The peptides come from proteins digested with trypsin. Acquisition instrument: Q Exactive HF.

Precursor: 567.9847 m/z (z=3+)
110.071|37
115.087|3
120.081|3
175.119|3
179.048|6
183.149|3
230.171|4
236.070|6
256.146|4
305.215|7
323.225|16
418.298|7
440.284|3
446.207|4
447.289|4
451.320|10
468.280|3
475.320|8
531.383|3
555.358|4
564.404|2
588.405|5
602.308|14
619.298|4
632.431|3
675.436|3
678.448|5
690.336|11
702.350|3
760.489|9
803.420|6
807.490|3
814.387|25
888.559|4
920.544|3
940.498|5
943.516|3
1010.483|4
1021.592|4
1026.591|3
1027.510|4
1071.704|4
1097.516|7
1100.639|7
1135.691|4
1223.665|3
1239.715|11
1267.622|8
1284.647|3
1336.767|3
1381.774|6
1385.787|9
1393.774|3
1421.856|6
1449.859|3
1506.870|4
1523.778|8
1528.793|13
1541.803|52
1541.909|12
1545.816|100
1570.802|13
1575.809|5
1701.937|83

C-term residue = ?
Cysteine, written C.

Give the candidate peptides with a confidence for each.
(+304.21)-LGLSGRPDRPIGC(+57.02) (confident, 99%)

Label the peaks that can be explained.
ion	m/z
y1	179.048
y2	236.070
intact tag	305.215
b1	418.298
y4	446.207
b2	475.320
b3	588.405
y5	602.308
b4	675.436
y7	814.387
b6	888.559
y9-NH3	1010.483
y9	1027.510
y10-NH3	1097.516
b8	1100.639
b9-NH3	1239.715
y12-NH3	1267.622
y12	1284.647
b10-NH3	1336.767
b11-NH3	1449.859
b12-NH3	1506.870
p	1701.937

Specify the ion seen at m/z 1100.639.
The peak at m/z 1100.639 is b8: the first 8 residues (LGLSGRPD), charge 1+.

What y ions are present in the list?
y1, y2, y4, y5, y7, y9 and y12.

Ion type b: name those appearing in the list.
b1, b2, b3, b4, b6 and b8.

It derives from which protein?
Phosphorylase b kinase regulatory subunit (Phkb, Q5RKH5), residues 547 to 559.